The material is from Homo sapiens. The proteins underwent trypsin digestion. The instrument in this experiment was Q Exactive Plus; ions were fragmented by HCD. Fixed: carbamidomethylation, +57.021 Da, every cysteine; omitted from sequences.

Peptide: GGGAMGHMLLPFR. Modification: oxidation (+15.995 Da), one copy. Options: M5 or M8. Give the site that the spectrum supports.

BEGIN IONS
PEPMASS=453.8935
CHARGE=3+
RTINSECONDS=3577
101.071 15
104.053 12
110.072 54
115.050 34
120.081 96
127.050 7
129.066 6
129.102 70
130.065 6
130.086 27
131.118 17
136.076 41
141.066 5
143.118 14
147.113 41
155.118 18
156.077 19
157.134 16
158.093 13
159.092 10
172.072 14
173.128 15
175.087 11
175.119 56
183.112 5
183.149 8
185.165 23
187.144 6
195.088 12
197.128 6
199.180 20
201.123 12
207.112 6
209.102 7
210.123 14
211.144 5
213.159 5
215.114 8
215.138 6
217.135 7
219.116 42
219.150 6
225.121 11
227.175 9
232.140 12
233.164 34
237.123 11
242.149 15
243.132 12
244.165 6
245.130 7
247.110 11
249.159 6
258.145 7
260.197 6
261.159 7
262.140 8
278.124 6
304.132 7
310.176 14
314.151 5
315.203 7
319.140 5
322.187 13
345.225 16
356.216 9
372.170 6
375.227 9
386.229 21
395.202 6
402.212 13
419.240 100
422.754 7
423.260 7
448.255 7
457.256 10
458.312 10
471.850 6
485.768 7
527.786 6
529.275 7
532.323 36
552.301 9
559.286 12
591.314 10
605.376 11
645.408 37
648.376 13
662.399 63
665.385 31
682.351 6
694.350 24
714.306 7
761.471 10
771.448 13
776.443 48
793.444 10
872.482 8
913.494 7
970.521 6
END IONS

M5 accounts for y7^2 at 457.256, y8^2 at 485.768 and y6 at 776.443, which M8 cannot do. The modification lies on M5, hence GGGAM(ox)GHMLLPFR.

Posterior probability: 99%
Fragment annotation: 175.12 y1; 322.19 y2; 419.24 y3; 210.12 y3^2; 532.32 y4; 645.41 y5; 776.44 y6; 457.26 y7^2; 970.52 y8; 485.77 y8^2; 559.29 y9^2; 115.05 b2; 172.07 b3; 158.09 y1-17; 402.21 y3-17; 104.05 imm. M; 110.07 imm. H; 120.08 imm. F